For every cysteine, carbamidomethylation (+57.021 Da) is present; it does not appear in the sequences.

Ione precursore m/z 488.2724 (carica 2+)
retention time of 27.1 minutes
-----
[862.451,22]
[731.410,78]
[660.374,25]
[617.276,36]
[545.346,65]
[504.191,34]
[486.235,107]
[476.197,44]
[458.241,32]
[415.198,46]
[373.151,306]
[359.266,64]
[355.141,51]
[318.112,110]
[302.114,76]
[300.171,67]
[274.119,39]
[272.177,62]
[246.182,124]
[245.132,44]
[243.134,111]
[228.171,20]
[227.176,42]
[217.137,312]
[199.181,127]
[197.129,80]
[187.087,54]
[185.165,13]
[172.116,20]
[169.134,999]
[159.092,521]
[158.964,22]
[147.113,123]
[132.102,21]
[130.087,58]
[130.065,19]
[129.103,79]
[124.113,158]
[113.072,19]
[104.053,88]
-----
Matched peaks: immonium W 159.092, a2 217.137, internal ADW 373.151, y2 246.182, y1 147.113, internal MAD 318.112, internal ADWL 486.235, immonium M 104.053, y1-H2O 129.103, y6 731.410, y4 545.346, y3 359.266, y1-NH3 130.087, internal DWL 415.198, b2 245.132, b5 617.276, internal MADW 504.191, y5 660.374, y7 862.451, y2-H2O 228.171
ID: LMADWLVK, 0.99
Modifications: none
Precursor error: +4.4 ppm
Bond coverage: 7 of 7
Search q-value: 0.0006

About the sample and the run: For digestion, trypsin was used. For these measurements the instrument was Q Exactive.